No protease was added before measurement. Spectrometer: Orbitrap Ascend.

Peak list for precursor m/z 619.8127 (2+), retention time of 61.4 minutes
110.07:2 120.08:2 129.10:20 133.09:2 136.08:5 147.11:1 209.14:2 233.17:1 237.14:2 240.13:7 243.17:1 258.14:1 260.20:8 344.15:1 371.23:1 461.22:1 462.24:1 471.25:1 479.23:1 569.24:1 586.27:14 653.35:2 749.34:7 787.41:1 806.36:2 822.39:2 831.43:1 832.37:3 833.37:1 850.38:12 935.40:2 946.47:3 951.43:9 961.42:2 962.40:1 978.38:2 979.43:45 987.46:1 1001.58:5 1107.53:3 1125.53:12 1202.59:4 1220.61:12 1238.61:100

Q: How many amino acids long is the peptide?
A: The peptide is 9 residues long.

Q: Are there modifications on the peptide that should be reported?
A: Negative.

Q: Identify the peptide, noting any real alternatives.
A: RQWDYTEKL, probability 99%

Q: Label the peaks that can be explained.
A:
  260.20 y(2) +KL
  653.35 y(5) +YTE
  471.25 b(3) +RQW
  586.27 b(4) +D
  749.34 b(5) +Y
  850.38 b(6) +T
  979.43 b(7) +E
  1107.53 b(8) +K
  243.17 y(2)-17
  371.23 y(3)-18
  237.14 y(4)-17^2+
  569.24 b(4)-17
  832.37 b(6)-18
  833.37 b(6)-17
  961.42 b(7)-18
  962.40 b(7)-17
  822.39 a(6)
  951.43 a(7)
  1238.61 precursor
  136.08 Imm-Y